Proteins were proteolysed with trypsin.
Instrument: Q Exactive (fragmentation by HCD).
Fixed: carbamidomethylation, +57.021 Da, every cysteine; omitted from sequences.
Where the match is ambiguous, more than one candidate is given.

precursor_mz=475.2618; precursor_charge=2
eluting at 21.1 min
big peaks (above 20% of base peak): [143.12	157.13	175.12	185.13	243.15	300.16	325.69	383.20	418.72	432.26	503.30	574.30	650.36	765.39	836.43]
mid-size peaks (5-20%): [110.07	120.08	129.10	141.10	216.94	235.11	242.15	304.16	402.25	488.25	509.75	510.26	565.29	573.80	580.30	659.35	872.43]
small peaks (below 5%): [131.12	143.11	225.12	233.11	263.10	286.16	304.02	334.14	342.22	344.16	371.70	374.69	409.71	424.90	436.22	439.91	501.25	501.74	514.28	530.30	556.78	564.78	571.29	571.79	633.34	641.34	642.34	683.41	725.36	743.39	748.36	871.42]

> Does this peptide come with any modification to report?
No, nothing to report.

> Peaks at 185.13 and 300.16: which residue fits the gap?
Delta = 115.03; match: aspartate (D) (residue mass 115.03).

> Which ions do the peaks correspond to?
{"y1 +R": 175.12, "y2 +E": 304.16, "y3 +K": 432.26, "y4 +A": 503.30, "y5 +F": 650.36, "y5^2+": 325.69, "y6 +D": 765.39, "y6^2+": 383.20, "y7 +A": 836.43, "y7^2+": 418.72, "b2 +LA": 185.13, "b3 +D": 300.16, "y5-17": 633.34, "y6-17": 748.36, "y6-17^2+": 374.69, "a2": 157.13, "int. DF-28": 235.11, "int. DF": 263.10, "int. ADF": 334.14, "imm. F": 120.08}

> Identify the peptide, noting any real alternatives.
{"LADFAKER": "99%"}

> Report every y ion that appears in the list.
y1, y2, y3, y4, y5, y6 and y7.